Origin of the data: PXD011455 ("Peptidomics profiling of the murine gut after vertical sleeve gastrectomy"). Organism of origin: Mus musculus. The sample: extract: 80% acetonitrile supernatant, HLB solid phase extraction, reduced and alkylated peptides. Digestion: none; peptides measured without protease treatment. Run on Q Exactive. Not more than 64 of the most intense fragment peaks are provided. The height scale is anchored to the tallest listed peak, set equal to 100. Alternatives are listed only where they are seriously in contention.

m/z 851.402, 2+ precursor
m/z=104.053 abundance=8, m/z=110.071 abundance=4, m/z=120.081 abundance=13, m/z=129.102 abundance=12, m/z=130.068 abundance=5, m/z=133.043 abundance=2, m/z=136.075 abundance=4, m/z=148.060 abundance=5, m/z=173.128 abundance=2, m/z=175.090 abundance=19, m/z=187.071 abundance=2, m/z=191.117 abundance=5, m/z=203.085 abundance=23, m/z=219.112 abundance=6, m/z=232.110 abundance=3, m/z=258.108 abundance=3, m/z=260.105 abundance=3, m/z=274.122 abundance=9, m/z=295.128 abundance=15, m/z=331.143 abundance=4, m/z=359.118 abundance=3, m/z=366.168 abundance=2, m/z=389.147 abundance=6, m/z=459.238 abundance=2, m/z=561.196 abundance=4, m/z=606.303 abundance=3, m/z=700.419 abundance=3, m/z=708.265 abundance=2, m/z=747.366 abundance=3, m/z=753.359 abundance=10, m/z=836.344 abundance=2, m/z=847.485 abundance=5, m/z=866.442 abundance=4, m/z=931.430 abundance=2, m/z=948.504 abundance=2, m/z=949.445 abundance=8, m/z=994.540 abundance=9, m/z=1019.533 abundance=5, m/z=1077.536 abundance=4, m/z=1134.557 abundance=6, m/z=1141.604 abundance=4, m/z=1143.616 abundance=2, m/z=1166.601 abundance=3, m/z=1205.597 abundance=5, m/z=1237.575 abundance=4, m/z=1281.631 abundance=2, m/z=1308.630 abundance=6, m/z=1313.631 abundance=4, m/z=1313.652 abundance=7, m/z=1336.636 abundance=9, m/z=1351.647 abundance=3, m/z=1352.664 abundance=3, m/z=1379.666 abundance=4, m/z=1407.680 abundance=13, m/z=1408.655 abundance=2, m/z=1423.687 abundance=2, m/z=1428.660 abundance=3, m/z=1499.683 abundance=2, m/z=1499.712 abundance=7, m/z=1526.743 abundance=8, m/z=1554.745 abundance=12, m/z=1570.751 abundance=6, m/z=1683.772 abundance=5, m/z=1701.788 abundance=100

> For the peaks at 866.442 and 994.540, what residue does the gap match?
A gap of 128.098 fits lysine (K), residue mass 128.095.

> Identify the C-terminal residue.
The residue is glutamate (E).

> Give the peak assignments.
1701.788 -> precursor, 203.085 -> b2, 175.090 -> a2, 295.128 -> y2, 120.081 -> imm F, 1407.680 -> b13, 1554.745 -> b14, 753.359 -> y6, 274.122 -> b3, 1336.636 -> b12, 994.540 -> y8, 949.445 -> b9, 104.053 -> imm M, 1526.743 -> a14, 1499.712 -> y13, 1313.652 -> y11, 1570.751 -> y14, 219.112 -> AF internal, 389.147 -> b4, 148.060 -> y1, 191.117 -> AF-CO internal, 1077.536 -> b10, 1237.575 -> b11, 866.442 -> y7, 561.196 -> b6, 331.143 -> C[+57.0215]VA internal, 1141.604 -> y9, 359.118 -> ADGD internal, 258.108 -> AAD internal, 260.105 -> C[+57.0215]V internal, 232.110 -> C[+57.0215]V-CO internal, 708.265 -> b7, 187.071 -> AD internal, 459.238 -> KC[+57.0215]VA internal, 931.430 -> b9-H2O, 366.168 -> y3, 133.043 -> imm C(cam)

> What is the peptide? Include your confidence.
MAADGDFKIKC[+57.0215]VAFE
Reliability: very strong